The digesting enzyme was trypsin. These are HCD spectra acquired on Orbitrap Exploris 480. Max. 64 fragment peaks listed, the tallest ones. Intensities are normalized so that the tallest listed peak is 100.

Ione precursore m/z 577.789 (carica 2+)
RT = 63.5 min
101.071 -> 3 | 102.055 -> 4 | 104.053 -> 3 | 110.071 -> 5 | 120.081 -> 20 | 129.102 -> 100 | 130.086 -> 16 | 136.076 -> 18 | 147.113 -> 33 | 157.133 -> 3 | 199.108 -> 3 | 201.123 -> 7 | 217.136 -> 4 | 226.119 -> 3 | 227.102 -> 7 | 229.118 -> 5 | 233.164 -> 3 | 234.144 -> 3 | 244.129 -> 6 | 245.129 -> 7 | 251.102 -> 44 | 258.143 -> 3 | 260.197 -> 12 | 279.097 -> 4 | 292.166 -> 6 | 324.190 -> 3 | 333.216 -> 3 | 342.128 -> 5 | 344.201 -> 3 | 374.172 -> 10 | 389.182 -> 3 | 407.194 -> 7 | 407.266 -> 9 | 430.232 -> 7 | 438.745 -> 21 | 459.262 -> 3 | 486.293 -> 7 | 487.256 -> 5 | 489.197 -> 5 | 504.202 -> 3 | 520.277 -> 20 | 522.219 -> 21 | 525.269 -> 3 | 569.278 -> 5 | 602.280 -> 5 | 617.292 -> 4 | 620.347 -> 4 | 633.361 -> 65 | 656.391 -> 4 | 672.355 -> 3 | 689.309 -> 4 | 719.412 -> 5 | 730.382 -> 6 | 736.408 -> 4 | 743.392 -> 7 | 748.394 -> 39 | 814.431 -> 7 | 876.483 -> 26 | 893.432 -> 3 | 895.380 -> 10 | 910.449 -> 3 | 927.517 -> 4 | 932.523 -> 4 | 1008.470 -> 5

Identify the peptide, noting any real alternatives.
DYKDPEFLK [99%]

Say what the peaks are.
102.055 (immonium E), 120.081 (immonium F), 129.102 (y1-H2O+), 130.086 (y1-NH3+), 136.076 (immonium Y), 147.113 (y1+), 199.108 (int PE-CO), 227.102 (int PE), 244.129 (int KD), 251.102 (a2+), 260.197 (y2+), 279.097 (b2+), 292.166 (int YK), 342.128 (int DPE), 374.172 (int PEF), 389.182 (b3-H2O+), 407.194 (b3+), 407.266 (y3+), 430.232 (y7-NH3++), 438.745 (y7++), 487.256 (int PEFL), 489.197 (int DPEF), 520.277 (y8++), 522.219 (b4+), 569.278 (precursor-NH3++), 633.361 (y5+), 730.382 (y6-H2O+), 748.394 (y6+), 876.483 (y7+), 895.380 (b7+), 1008.470 (b8+)

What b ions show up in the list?
b2, b3, b4, b7 and b8.

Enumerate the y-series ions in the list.
y1, y2, y3, y5, y6, y7 and y8.

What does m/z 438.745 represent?
The peak at m/z 438.745 belongs to y7++, i.e. the last 7 residues (KDPEFLK), charge 2+.